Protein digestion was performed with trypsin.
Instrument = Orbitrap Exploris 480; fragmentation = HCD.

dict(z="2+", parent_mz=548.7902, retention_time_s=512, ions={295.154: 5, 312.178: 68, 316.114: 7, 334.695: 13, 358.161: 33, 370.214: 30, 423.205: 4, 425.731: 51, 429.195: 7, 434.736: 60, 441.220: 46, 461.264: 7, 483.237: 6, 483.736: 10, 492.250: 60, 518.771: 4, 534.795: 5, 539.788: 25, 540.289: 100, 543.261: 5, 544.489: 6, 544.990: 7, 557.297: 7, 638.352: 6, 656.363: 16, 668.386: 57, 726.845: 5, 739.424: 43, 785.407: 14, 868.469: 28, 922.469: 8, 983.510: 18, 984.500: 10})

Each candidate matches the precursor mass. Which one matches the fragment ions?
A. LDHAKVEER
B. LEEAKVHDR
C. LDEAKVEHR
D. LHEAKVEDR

Result: C, LDEAKVEHR. Match counts for b and y ions: 5 for A, 3 for B, 16 for C and 3 for D.

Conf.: secure
Peak assignments:
- y2-NH3, 295.154
- y2, 312.178
- int(DEA), 316.114
- y5 2+, 334.695
- b3, 358.161
- y6 2+, 370.214
- y3-H2O, 423.205
- y7-H2O 2+, 425.731
- b4, 429.195
- y7 2+, 434.736
- y3, 441.220
- y8-H2O 2+, 483.237
- y8-NH3 2+, 483.736
- y8 2+, 492.250
- p-H2O 2+, 539.788
- y4, 540.289
- b5, 557.297
- b6-H2O, 638.352
- b6, 656.363
- y5, 668.386
- y6, 739.424
- b7, 785.407
- y7, 868.469
- b8, 922.469